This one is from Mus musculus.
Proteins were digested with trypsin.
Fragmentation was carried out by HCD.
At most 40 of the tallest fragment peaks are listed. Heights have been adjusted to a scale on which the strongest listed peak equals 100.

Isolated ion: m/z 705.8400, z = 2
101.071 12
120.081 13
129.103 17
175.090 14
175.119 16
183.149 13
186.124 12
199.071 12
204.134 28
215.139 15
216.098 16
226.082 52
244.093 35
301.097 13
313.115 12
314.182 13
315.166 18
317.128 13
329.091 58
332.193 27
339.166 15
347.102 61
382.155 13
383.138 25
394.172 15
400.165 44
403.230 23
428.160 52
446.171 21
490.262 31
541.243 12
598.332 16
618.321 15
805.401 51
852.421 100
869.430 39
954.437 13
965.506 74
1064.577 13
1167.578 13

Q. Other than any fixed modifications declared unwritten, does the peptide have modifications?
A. The answer is no.

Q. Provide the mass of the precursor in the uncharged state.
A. Mass (neutral) 1409.665 Da, computed as (m/z − 1.00728) × 2.

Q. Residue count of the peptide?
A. Peptide length = 13 residues.

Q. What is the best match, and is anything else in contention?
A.
* ENCVLFSQSAQGK (near certain, 99%)

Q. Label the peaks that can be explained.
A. 852.421 y8 | 965.506 y9 | 347.102 b3 | 329.091 b3-H2O | 226.082 b2-H2O | 428.160 b4-H2O | 244.093 b2 | 490.262 y5 | 204.134 y2 | 332.193 y3 | 403.230 y4 | 446.171 b4 | 315.166 y3-NH3 | 129.103 y1-H2O | 216.098 a2 | 618.321 y6 | 314.182 y3-H2O | 317.128 internal NCV | 1167.578 y11 | 120.081 immonium F | 1064.577 y10 | 541.243 b5-H2O | 186.124 y2-H2O | 101.071 immonium Q

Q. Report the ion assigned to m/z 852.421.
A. The ion observed at m/z 852.421 is y8. It represents the last 8 residues (FSQSAQGK), charge 1+.